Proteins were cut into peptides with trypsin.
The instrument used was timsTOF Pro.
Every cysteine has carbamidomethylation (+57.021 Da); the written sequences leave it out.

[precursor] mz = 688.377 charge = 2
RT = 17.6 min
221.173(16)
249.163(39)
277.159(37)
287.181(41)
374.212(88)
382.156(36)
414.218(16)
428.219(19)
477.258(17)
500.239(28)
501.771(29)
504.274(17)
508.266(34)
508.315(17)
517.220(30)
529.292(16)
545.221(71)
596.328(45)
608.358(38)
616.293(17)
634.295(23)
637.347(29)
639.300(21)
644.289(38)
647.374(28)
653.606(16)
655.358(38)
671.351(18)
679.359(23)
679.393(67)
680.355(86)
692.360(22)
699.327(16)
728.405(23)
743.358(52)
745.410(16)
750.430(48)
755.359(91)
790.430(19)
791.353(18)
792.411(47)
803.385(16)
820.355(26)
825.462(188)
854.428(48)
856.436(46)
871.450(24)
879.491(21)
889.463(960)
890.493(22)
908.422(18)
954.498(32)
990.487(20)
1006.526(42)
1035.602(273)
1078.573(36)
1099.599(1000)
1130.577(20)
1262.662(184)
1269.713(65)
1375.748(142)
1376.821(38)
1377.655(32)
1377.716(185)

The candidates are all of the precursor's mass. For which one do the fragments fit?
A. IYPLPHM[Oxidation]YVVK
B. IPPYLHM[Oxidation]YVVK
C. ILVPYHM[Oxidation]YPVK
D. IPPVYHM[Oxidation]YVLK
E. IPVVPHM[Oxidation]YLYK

Answer: A, IYPLPHM[Oxidation]YVVK. Ion types: b and y; matched: 10 for A, 5 for B, 2 for C, 2 for D and 3 for E.

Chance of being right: 99%
Ion assignments: 508.315 is y4 | 655.358 is y5 | 792.411 is y6 | 889.463 is y7 | 501.771 is y8++ | 1099.599 is y9 | 1262.662 is y10 | 277.159 is b2 | 374.212 is b3 | 1130.577 is b9 | 825.462 is y7-CH4SO | 1035.602 is y9-CH4SO | 249.163 is a2 | 1375.748 is precursor | 382.156 is int(PHM[Oxidation]) | 545.221 is int(PHM[Oxidation]Y) | 644.289 is int(PHM[Oxidation]YV) | 743.358 is int(PHM[Oxidation]YVV) | 755.359 is int(PLPHM[Oxidation]Y)